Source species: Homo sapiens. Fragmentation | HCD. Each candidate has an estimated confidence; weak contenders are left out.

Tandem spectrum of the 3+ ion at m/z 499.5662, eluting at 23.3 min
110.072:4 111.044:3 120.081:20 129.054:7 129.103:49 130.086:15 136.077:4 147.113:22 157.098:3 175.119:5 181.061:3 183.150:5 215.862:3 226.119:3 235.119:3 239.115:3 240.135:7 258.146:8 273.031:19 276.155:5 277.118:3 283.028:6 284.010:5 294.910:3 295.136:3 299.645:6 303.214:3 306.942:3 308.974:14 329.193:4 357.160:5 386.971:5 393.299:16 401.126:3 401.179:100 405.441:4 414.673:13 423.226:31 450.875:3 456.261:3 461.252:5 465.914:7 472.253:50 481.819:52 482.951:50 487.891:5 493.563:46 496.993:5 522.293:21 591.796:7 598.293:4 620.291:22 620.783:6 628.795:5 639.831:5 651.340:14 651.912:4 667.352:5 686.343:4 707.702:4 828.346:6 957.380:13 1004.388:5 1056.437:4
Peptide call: EKDKDDDEVFEK (99%)
Formula: C63H97N15O27
Monoisotopic mass: 1495.6678 Da
Mass error: +6.0 ppm
Cleavages seen: 6 of 11
Source protein: Eukaryotic translation initiation factor 4 gamma 1 (EIF4G1, Q04637)
Organism: Homo sapiens
Precursor neutral mass: 1495.677 Da
Peak labels: imm. F at 120.08 | y(1)-H2O at 129.10 | y(1)-NH3 at 130.09 | y(1) at 147.11 | b(2)-H2O at 240.14 | b(2) at 258.15 | y(2) at 276.16 | b(5)-H2O++ at 299.65 | b(6)-H2O++ at 357.16 | b(7)-H2O++ at 414.67 | y(3) at 423.23 | parent-H2O+++ at 493.56 | y(4) at 522.29 | b(5)-H2O at 598.29 | y(5) at 651.34 | b(7)-H2O at 828.35 | b(8)-H2O at 957.38